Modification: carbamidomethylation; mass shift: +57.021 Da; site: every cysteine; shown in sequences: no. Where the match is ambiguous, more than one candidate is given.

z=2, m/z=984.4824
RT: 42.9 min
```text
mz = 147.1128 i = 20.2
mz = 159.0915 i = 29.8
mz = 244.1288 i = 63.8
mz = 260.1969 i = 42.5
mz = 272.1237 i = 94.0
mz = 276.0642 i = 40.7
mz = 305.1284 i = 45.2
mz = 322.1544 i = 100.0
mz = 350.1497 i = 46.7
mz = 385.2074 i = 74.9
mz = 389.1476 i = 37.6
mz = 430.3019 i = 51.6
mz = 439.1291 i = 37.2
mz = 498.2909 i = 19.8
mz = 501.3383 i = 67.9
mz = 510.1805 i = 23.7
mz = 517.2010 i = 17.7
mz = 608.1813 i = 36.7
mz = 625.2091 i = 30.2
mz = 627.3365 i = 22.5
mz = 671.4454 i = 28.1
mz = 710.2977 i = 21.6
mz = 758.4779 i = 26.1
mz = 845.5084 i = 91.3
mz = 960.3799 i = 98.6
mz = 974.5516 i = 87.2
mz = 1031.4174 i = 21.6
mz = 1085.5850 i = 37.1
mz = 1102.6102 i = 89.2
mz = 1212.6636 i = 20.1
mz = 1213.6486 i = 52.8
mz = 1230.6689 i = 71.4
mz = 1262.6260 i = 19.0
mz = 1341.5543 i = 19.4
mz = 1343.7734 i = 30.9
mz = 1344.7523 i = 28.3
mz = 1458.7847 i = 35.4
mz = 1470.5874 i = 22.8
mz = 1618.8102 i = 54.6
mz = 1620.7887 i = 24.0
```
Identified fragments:
y1	147.1128
y2	260.1969
y4	430.3019
y5	501.3383
y7	671.4454
y8	758.4779
y9	845.5084
y10	974.5516
y11	1102.6102
y12	1230.6689
y14	1458.7847
y15	1618.8102
b2	350.1497
b3	510.1805
b4	625.2091
y11-NH3	1085.5850
y12-H2O	1212.6636
y12-NH3	1213.6486
a2	322.1544
internal-CD	276.0642
internal-CDL	389.1476
internal-YCD	439.1291
imm W	159.0915
Rank 1: WYCDLQQESSGIAGILK (confidence 99%)
PTMs: only the fixed ones; Elemental formula: C87H134N22O28S; Monoisotopic mass: 1966.9459 Da; Explained intensity: 63%; Bond coverage: 13 of 16; From protein: Prolyl endopeptidase (PREP, P48147); Protein positions: 262-278

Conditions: The sample was sourced from Homo sapiens. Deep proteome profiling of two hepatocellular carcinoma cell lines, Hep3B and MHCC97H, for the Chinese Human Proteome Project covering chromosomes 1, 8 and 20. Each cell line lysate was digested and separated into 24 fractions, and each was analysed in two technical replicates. Sample conditions: run type: fraction series; strain: Hep3B; material: cells; health: hepatocellular carcinoma; method: Q Exactive, data-dependent LC-MS/MS; fraction: fraction 11. Ions fragmented via HCD.